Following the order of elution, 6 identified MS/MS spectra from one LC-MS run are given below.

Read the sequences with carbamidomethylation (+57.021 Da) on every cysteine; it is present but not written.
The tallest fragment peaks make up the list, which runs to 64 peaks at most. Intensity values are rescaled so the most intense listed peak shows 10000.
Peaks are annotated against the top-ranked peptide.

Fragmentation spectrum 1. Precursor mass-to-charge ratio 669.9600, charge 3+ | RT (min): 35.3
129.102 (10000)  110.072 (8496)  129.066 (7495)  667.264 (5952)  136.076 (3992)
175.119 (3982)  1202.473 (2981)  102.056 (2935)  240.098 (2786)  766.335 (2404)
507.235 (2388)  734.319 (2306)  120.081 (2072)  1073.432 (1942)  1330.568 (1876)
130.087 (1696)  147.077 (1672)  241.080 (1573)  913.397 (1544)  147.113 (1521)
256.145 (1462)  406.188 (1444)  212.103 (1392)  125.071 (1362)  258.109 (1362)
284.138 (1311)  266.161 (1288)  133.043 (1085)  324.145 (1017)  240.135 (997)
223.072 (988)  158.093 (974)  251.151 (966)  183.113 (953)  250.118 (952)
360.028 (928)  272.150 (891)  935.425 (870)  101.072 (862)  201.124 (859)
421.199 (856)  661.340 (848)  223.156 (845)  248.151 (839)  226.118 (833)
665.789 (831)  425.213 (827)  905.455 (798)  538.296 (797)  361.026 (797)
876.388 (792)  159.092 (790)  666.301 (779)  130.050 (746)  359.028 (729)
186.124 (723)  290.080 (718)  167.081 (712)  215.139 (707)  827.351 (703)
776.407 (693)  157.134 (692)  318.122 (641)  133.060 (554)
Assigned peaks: [(175.119, "y1 +R"), (406.188, "y3 +AC"), (507.235, "y4 +T"), (667.264, "y5 +C"), (766.335, "y6 +V"), (913.397, "y7 +F"), (1073.432, "y8 +C"), (1202.473, "y9 +E"), (1330.568, "y10 +K"), (665.789, "y10(2+)"), (734.319, "y11(2+) +H"), (827.351, "y12(2+) +W"), (258.109, "b2 +EQ"), (158.093, "y1-NH3"), (318.122, "y2-NH3"), (240.098, "b2-H2O"), (241.080, "b2-NH3"), (102.056, "a1"), (226.118, "internal-QP"), (256.145, "internal-PW-CO"), (266.161, "internal-HK"), (284.138, "internal-PW"), (290.080, "internal-EC"), (324.145, "internal-WH"), (421.199, "internal-PWH"), (101.072, "imm Q"), (110.072, "imm H"), (120.081, "imm F"), (133.043, "imm C(cam)"), (159.092, "imm W")]
Rank 1: EQPWHKECFVCTACR
How sure: confident, 99%
Intensity explained: 54%

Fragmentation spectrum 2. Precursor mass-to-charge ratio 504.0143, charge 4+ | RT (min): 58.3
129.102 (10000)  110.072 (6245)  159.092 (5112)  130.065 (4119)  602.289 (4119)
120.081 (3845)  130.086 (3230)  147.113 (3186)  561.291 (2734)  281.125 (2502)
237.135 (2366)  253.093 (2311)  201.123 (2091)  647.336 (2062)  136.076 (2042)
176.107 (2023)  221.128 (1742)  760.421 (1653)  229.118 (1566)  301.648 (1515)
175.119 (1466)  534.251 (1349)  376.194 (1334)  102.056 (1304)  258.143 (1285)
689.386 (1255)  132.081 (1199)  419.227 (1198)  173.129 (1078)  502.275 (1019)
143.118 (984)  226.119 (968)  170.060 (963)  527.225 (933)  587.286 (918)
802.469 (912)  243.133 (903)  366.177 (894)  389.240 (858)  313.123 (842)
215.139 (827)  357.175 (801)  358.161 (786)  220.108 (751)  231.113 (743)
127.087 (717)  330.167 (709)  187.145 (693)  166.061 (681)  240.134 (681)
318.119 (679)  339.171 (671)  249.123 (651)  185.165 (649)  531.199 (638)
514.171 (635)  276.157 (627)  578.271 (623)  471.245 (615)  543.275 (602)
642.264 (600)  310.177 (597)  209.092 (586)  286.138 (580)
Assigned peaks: [(147.113, "y1 +K"), (276.157, "y2 +E"), (389.240, "y3 +I"), (561.291, "y5 +GD"), (689.386, "y6 +K"), (802.469, "y7 +L"), (253.093, "b2 +HD"), (514.171, "b4 +M[+15.9949]N"), (642.264, "b5 +K"), (129.102, "y1-H2O"), (130.086, "y1-NH3"), (258.143, "y2-H2O"), (543.275, "y5-H2O"), (578.271, "b5-CH4SO"), (313.123, "b5-NH3(2+)"), (286.138, "internal-GDI"), (358.161, "internal-DLE"), (471.245, "internal-LDLE"), (102.056, "imm E"), (110.072, "imm H")]
Rank 1: HDM[+15.9949]NKVLDLELKGDIEK
How sure: confident, 99%
Intensity explained: 38%

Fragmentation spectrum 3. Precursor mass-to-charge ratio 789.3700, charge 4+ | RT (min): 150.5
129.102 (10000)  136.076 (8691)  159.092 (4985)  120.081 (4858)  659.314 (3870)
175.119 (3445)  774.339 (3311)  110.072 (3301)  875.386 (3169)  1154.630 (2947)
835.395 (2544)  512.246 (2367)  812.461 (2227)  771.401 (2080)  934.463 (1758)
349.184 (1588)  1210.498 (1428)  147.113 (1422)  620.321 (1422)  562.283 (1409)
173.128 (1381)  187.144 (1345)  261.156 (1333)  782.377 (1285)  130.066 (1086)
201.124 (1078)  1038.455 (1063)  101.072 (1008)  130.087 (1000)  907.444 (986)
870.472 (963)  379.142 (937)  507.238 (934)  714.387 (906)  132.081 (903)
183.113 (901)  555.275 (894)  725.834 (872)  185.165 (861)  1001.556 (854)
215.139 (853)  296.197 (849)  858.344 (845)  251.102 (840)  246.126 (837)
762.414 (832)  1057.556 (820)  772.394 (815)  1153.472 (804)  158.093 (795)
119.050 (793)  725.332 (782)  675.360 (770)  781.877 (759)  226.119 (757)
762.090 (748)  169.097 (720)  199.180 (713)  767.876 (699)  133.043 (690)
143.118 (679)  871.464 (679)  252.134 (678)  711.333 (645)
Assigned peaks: [(175.119, "y1 +R"), (349.184, "y3 +SS"), (512.246, "y4 +Y"), (659.314, "y5 +F"), (774.339, "y6 +D"), (875.386, "y7 +T"), (1038.455, "y8 +Y"), (1153.472, "y9 +D"), (1210.498, "y10 +G"), (507.238, "b4"), (620.321, "b5 +I"), (725.332, "b13(2+)"), (781.877, "b14(2+) +L"), (158.093, "y1-NH3"), (907.444, "b17-H2O(2+)"), (169.097, "internal-PA"), (173.128, "internal-IS-CO"), (183.113, "internal-IS-H2O"), (187.144, "internal-TI-CO"), (201.124, "internal-IS"), (215.139, "internal-TI"), (251.102, "internal-YS"), (379.142, "internal-CAF"), (555.275, "internal-PATIGD"), (101.072, "imm Q"), (110.072, "imm H"), (120.081, "imm F"), (133.043, "imm C(cam)"), (136.076, "imm Y"), (725.834, "b13(2+)+i"), (782.377, "b14(2+)+i")]
Rank 1: KCAFISQASATM[+15.9949]HLPATIGDYTDFYSSR
How sure: fairly confident, 90%
Intensity explained: 53%

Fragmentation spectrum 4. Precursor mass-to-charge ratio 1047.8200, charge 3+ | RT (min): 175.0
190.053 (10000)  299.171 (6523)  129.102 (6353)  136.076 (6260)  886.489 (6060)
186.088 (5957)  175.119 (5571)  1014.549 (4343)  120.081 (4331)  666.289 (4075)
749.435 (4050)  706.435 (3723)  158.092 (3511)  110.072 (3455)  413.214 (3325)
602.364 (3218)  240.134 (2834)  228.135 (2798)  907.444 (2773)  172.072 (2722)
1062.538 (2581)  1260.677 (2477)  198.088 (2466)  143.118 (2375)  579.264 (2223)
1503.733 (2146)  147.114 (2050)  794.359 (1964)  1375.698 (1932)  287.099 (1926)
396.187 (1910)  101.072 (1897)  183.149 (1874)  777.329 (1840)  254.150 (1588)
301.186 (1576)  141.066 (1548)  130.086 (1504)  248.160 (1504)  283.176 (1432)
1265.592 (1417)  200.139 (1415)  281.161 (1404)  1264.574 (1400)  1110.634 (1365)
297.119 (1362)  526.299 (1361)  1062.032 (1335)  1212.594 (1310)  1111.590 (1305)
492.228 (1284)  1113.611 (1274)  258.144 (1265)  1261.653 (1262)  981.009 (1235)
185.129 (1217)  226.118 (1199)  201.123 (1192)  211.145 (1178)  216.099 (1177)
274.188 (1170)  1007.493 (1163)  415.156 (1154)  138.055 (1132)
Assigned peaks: [(175.119, "y1 +R"), (274.188, "y2 +V"), (602.364, "y5 +SQI"), (749.435, "y6 +F"), (886.489, "y7 +H"), (1014.549, "y8 +Q"), (1113.611, "y9 +V"), (1260.677, "y10 +F"), (1375.698, "y11 +D"), (1062.032, "y17(2+)"), (1111.590, "y18(2+) +V"), (1212.594, "y20(2+) +SD"), (190.053, "b1 +[+42.0106]-M[+15.9949]"), (158.092, "y1-NH3"), (297.119, "b3-CH4SO"), (287.099, "internal-NGD"), (415.156, "internal-NGDQ"), (101.072, "imm Q"), (110.072, "imm H"), (120.081, "imm F"), (136.076, "imm Y"), (1062.538, "y17(2+)+i")]
Rank 1: [+42.0106]-M[+15.9949]NGDQNSDVYAQEKQDFVQHFSQIVR
How sure: confident, 99%
Intensity explained: 44%

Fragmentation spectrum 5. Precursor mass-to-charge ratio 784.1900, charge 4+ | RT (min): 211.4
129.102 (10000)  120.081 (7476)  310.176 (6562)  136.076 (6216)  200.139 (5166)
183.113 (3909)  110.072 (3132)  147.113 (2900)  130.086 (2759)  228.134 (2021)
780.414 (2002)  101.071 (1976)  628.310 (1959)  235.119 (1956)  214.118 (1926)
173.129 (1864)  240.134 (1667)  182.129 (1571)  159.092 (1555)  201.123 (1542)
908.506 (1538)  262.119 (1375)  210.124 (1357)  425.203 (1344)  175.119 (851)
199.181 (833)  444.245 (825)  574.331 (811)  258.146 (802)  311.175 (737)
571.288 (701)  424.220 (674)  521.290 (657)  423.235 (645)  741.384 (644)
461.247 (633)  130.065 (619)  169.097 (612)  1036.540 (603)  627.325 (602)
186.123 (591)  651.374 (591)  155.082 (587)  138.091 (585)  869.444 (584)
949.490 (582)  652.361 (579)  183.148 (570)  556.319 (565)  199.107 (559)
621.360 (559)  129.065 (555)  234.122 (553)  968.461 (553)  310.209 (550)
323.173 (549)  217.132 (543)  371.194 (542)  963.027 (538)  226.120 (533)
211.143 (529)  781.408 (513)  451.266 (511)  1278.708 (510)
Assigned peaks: [(147.113, "y1 +K"), (310.176, "y2 +Y"), (425.203, "y3 +D"), (651.374, "y5 +LL"), (780.414, "y6 +E"), (908.506, "y7 +K"), (228.134, "b2 +QV"), (129.102, "y1-H2O"), (130.086, "y1-NH3"), (210.124, "b2-H2O"), (423.235, "b4-H2O"), (424.220, "b4-NH3"), (571.288, "b5-NH3"), (627.325, "b6-H2O"), (628.310, "b6-NH3"), (949.490, "b10-H2O"), (101.071, "a1"), (200.139, "a2"), (155.082, "internal-GP"), (169.097, "internal-PA"), (183.148, "internal-LP-CO"), (186.123, "internal-VN-CO"), (211.143, "internal-LP"), (214.118, "internal-VN"), (226.120, "internal-GPA"), (234.122, "internal-NF-CO"), (235.119, "internal-PH"), (240.134, "internal-KE-H2O"), (258.146, "internal-KE"), (262.119, "internal-NF"), (323.173, "internal-PGPA"), (371.194, "internal-EIQ"), (451.266, "internal-PGPAK"), (110.072, "imm H"), (120.081, "imm F"), (136.076, "imm Y")]
Rank 1: QVVNFGPGPAKLPHSVLLEIQKELLDYK at M+1
How sure: fairly confident, 85%
Other possibilities: QVVNFGPGPAKLPHSVLLEIQ[+0.9840]KELLDYK [doubtful, 5%]
Intensity explained: 75%

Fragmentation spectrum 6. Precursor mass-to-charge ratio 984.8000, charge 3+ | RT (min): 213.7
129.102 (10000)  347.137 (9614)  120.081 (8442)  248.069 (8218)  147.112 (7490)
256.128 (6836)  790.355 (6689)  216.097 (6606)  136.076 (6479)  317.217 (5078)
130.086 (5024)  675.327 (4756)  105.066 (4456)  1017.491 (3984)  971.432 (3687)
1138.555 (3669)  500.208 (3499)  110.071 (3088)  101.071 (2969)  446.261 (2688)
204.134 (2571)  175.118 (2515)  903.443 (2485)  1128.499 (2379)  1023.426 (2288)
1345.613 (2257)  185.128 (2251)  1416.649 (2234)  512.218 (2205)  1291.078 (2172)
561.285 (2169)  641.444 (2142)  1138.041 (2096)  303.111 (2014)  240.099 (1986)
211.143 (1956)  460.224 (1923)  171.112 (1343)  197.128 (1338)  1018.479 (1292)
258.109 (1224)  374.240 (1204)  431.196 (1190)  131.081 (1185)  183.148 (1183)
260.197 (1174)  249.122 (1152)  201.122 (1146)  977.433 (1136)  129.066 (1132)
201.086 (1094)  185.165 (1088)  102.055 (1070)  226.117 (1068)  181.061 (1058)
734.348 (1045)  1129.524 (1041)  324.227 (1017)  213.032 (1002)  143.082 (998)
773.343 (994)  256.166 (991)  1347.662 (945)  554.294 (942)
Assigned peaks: [(147.112, "y1 +K"), (260.197, "y2 +L"), (317.217, "y3 +G"), (446.261, "y4 +E"), (561.285, "y5 +D"), (675.327, "y6 +N"), (790.355, "y7 +D"), (903.443, "y8 +L"), (1017.491, "y9 +N"), (1345.613, "y12 +AEQ"), (1416.649, "y13 +A"), (248.069, "b2 +SC"), (347.137, "b3 +V"), (460.224, "b4 +L"), (1023.426, "b9"), (129.102, "y1-H2O"), (130.086, "y1-NH3"), (1128.499, "y10-NH3"), (143.082, "internal-AA"), (171.112, "internal-GL"), (185.128, "internal-AL"), (201.086, "internal-AE"), (216.097, "internal-SQ"), (240.099, "internal-EQ-H2O"), (256.166, "internal-AAL"), (258.109, "internal-EQ"), (303.111, "internal-CAA"), (101.071, "imm Q"), (102.055, "imm E"), (120.081, "imm F")]
Rank 1: SCVLFNCAALASQIAAEQNLDNDEGLK at M+1
How sure: fairly confident, 85%
Intensity explained: 62%

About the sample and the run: Biological source: Homo sapiens. Sample conditions: material: primary fibroblasts; treatment: untreated control; extract: cytoplasmic fraction; method: LC-MS/MS data-dependent, Q Exactive, label-free. The sample was digested using trypsin. Fragmentation was carried out by HCD.